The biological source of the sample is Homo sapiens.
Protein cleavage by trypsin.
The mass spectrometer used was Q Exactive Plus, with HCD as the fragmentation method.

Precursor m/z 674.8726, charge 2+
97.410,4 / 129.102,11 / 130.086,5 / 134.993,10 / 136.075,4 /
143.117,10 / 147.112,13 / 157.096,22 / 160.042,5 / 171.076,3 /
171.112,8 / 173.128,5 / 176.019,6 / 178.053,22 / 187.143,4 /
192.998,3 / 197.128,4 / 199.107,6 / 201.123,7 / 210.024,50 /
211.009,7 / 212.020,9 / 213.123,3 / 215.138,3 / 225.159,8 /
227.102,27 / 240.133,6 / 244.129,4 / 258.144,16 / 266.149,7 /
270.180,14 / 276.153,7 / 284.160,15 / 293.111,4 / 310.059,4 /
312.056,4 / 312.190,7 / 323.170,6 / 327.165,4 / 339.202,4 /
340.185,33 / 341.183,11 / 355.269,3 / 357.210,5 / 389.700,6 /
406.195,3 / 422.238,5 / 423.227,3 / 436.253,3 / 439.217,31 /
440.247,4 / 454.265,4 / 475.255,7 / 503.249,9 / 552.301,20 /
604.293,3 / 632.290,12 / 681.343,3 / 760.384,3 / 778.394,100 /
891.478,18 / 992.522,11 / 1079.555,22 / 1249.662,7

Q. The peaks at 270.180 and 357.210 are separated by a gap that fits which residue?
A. That is a gap of 87.030, so it matches serine (S) (residue mass 87.032).

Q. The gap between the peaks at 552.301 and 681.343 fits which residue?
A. Here the gap is 129.042, a match for glutamate (E) with its residue mass of 129.043.

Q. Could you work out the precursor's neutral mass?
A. Neutral mass: 1347.731 Da; formula: (m/z − 1.00728) × 2.

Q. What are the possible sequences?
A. VGLSTLPEIYEK (0.99)

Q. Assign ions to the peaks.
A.
129.102 → a2
130.086 → y1-NH3
136.075 → imm. Y
143.117 → internal-GL-CO
147.112 → y1
157.096 → b2
171.112 → internal-GL
173.128 → internal-LS-CO
187.143 → internal-TL-CO
197.128 → internal-TL-H2O
199.107 → internal-PE-CO
201.123 → internal-LS
215.138 → internal-TL
227.102 → internal-PE
258.144 → y2-H2O
270.180 → b3
276.153 → y2
293.111 → internal-YE
312.190 → internal-TLP
339.202 → b4-H2O
340.185 → internal-LPE
357.210 → b4
389.700 → y6^2+
406.195 → internal-EIY
439.217 → y3
440.247 → b5-H2O
503.249 → internal-PEIY
552.301 → y4
632.290 → internal-PEIYE
681.343 → y5
760.384 → y6-H2O
778.394 → y6
891.478 → y7
992.522 → y8
1079.555 → y9
1249.662 → y11

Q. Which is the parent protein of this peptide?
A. Alcohol dehydrogenase 1 (ADH1, P00330, Saccharomyces cerevisiae), residues 321 to 332.